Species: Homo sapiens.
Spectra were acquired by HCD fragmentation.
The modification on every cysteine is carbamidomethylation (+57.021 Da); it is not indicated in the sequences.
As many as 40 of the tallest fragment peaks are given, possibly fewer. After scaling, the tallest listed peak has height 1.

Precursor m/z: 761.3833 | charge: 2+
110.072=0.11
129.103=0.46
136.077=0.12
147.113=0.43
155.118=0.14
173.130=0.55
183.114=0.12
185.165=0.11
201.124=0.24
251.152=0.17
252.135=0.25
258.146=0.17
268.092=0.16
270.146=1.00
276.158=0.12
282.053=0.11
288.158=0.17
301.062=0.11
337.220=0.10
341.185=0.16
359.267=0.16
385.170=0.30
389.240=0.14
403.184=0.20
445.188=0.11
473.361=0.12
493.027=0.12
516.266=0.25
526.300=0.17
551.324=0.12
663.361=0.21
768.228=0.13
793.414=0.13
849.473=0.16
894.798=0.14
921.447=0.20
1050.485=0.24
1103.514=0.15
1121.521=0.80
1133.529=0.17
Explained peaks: {"y(1) +K": 147.113, "y(2) +E": 276.158, "y(3) +L": 389.240, "y(4) +H": 526.300, "y(5) +H": 663.361, "y(7) +EE": 921.447, "y(8) +E": 1050.485, "y(9) +A": 1121.521, "b(2) +LS": 201.124, "b(3) +S": 288.158, "b(10)": 1133.529, "y(1)-H2O": 129.103, "y(2)-H2O": 258.146, "y(9)-H2O": 1103.514, "b(2)-H2O": 183.114, "b(3)-H2O": 270.146, "a(2)": 173.130, "internal HL": 251.152, "imm H": 110.072}
Likeliest peptide: LSSIAEEEHHLEK (0.99)
Modifications: none; Elemental formula: C65H104N18O24; Calculated monoisotopic mass: 1520.7471 Da; Intensity explained: 64%; Neutral mass: 1520.752 Da; Order not shown by the fragments: L1-S2